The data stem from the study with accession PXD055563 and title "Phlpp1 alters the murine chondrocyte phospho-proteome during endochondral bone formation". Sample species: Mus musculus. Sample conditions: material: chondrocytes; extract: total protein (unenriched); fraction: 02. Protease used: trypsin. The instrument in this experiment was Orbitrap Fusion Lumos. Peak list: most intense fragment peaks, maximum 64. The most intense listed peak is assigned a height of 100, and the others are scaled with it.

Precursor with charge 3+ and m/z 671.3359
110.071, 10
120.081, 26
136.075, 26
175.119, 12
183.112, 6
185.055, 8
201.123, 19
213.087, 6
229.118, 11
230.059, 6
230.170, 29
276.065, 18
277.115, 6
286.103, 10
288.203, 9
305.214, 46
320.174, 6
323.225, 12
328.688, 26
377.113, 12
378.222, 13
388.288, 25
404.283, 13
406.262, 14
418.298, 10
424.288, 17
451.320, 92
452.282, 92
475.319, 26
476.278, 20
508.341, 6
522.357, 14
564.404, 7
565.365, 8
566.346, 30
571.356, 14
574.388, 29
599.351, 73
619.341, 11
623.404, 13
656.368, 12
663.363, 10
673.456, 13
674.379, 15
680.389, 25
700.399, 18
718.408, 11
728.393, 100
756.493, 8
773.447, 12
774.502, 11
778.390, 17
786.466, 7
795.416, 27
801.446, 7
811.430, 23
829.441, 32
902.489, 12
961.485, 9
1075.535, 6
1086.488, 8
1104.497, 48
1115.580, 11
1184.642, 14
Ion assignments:
* 451.32 = y1 +K(tmtpro)
* 566.35 = y2 +D
* 680.39 = y3 +N
* 795.42 = y4 +D
* 452.28 = b1 +(tmtpro)-F
* 599.35 = b2 +F
* 728.39 = b3 +E
* 829.44 = b4 +T
* 1104.50 = b6 +C(cam)D
* 663.36 = y3-17
* 778.39 = y4-17
* 811.43 = b4-18
* 1086.49 = b6-18
* 424.29 = a1
* 571.36 = a2
* 700.40 = a3
* 801.45 = a4
* 201.12 = int(DL-28)
* 229.12 = int(DL)
* 276.07 = int(C(cam)D)
* 377.11 = int(TC(cam)D)
* 120.08 = Imm-F
* 305.21 = cleaved tag
Match: (tmtpro)-FFETC(cam)DLDNDK(tmtpro)
Chance of being right: 99%
Modifications: a TMTpro tag on the N-terminus, carbamidomethylation on C5 and a TMTpro tag on K11 | Chemical formula: C76[13C]14H136N16[15N]4O29S | Theoretical neutral mass: 2010.9854 Da | Precursor mass error: +0.2 ppm | Backbone bonds with an ion: 9 of 10 | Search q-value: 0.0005 | Species: Mus musculus | Measured neutral mass: 2010.986 Da | Order taken from the database: C5-D6